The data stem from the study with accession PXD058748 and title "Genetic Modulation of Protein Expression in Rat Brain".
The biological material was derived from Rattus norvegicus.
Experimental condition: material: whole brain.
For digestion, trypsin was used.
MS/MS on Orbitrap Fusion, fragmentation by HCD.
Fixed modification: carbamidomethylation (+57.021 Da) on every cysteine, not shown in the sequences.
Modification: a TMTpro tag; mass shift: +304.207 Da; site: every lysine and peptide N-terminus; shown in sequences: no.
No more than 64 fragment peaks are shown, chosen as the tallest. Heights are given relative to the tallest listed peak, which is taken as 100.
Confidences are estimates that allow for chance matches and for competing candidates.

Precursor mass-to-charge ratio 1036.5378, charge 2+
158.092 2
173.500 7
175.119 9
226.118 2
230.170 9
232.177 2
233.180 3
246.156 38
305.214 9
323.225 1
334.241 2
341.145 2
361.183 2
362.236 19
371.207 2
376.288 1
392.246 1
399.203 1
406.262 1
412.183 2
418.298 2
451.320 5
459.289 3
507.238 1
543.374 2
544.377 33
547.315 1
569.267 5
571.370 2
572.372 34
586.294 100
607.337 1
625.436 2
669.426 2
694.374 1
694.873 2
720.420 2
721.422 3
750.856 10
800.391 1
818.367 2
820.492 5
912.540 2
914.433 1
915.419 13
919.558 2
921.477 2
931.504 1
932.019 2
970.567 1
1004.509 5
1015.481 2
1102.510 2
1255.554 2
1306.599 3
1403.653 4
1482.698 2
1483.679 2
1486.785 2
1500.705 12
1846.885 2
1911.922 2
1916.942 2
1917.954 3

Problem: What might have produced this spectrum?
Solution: GPLPPGFSTVNDPQDAR
Chance of being right: 0.99

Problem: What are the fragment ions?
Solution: 158.092 = y1-NH3; 175.119 = y1; 226.118 = internal PQ; 246.156 = y2; 305.214 = whole tag; 334.241 = a1; 341.145 = internal DPQ; 361.183 = y3; 362.236 = b1; 399.203 = internal PPGF; 412.183 = internal PQDA; 459.289 = b2; 544.377 = a3; 569.267 = y5-NH3; 572.372 = b3; 586.294 = y5; 669.426 = b4; 750.856 = y14++; 914.433 = y8; 970.567 = b7; 1015.481 = y9; 1102.510 = y10; 1306.599 = y12; 1403.653 = y13; 1482.698 = y14-H2O; 1483.679 = y14-NH3; 1486.785 = b12; 1500.705 = y14